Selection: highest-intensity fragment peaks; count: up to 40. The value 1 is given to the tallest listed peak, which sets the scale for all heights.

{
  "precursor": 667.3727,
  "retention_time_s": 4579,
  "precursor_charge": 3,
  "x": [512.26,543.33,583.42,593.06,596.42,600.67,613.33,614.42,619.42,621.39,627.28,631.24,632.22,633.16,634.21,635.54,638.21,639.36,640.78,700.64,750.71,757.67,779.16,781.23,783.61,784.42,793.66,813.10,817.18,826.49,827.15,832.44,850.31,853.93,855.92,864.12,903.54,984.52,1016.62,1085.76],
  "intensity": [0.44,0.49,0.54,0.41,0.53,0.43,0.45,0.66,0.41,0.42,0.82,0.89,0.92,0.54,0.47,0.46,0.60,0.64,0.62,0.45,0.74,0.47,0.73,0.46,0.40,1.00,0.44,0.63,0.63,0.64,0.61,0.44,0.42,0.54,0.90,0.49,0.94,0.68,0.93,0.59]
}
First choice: [Formyl]-ILDLLVHAISINSAYTTK, probability 40%
Measured neutral mass: 1999.096 Da
Peak labels: y4 = 512.26; y5 +A = 583.42; y7 +NS = 784.42; y9 +SI = 984.52; b5 = 596.42; b7 +VH = 832.44; b8 +A = 903.54; b9 +I = 1016.62; b15++ = 826.49

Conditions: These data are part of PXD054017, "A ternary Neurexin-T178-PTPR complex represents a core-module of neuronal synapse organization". Species listed for the study: Mus musculus and Rattus norvegicus. The sample: material: brain membrane fraction; treatment: affinity purification with anti-TAFA2; method: Orbitrap Elite, CID top10. Enzyme: trypsin. Frag. method: CID. Low-resolution MS/MS; allow 0.5 m/z on fragment masses.